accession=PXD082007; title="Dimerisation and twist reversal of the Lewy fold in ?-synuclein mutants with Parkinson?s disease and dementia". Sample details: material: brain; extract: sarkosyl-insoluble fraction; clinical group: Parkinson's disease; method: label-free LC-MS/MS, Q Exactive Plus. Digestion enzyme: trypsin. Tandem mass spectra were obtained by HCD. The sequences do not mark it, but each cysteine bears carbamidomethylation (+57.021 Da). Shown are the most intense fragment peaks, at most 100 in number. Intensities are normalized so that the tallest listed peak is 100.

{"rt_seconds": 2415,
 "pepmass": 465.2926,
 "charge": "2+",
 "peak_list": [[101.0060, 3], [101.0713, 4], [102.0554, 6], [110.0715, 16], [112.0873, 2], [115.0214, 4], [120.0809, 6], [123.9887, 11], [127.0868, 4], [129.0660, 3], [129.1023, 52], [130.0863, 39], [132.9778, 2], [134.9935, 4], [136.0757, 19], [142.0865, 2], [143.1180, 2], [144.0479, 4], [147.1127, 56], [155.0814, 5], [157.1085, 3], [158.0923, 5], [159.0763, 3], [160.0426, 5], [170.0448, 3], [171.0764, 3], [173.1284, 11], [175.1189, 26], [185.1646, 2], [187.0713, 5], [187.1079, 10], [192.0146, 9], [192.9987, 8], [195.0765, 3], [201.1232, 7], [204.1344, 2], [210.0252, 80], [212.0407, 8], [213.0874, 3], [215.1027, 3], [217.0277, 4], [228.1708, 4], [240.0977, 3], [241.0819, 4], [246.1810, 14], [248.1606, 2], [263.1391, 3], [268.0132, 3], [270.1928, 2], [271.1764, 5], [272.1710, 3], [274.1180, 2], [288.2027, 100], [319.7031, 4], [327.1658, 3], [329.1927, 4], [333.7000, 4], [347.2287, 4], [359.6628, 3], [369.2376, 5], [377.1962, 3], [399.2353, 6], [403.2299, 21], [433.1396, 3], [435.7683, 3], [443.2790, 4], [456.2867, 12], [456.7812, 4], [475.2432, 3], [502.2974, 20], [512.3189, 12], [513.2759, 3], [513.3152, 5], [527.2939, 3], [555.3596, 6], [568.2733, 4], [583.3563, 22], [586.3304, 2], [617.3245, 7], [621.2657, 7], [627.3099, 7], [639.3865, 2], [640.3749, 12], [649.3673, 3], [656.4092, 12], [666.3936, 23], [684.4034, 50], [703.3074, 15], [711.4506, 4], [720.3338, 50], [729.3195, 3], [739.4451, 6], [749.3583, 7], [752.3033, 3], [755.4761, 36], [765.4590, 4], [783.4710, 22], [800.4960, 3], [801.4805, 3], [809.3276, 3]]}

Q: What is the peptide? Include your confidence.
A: RELLATVK (confidence 99%)

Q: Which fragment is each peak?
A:
147.11 → y1
246.18 → y2
347.23 → y3
399.24 → b3
512.32 → b4
583.36 → b5
684.40 → b6
783.47 → b7
129.10 → y1-H2O
130.09 → y1-NH3
228.17 → y2-H2O
201.12 → y4-NH3^2
666.39 → b6-H2O
333.70 → b6-H2O^2
765.46 → b7-H2O
555.36 → a5
656.41 → a6
755.48 → a7
456.29 → precursor-H2O^2
456.78 → precursor-NH3^2
102.06 → immonium E
112.09 → immonium R-NH3

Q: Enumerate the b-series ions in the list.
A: b3, b4, b5, b6 and b7.

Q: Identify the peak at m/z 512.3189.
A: What appears at m/z 512.3189 is b4, namely the first 4 residues (RELL), charge 1+.

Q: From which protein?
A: Alanine--tRNA ligase, mitochondrial (AARS2, Q5JTZ9), residues 842 to 849.